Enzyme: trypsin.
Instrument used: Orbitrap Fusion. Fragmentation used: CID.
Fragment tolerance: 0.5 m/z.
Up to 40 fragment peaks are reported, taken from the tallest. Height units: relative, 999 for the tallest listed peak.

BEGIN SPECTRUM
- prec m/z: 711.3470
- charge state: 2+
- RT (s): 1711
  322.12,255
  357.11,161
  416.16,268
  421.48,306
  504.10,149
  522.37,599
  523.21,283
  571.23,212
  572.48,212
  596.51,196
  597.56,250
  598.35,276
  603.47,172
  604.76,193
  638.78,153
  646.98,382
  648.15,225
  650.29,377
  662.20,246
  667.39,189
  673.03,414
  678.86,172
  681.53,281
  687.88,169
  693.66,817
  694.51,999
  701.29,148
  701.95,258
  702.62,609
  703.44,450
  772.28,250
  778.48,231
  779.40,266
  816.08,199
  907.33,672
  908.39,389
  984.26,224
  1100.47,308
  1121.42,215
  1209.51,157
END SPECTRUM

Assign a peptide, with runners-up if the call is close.
VNSDVEQQTVM[+15.9949]R (99%)

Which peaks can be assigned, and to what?
y2 at 322.12, y4 at 522.37, y5 at 650.29, y6 at 778.48, y7 at 907.33, y9 at 1121.42, y10^2+ at 604.76, b4 at 416.16, b7 at 772.28, b10 at 1100.47, p-H2O^2+ at 702.62, y4 13C at 523.21, y7 13C at 908.39

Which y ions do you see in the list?
y2, y4, y5, y6, y7, y9 and y10.

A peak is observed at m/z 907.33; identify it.
The signal at m/z 907.33 is annotated y7: the last 7 residues (EQQTVMR), charge 1+.

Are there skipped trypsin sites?
No missed cleavages.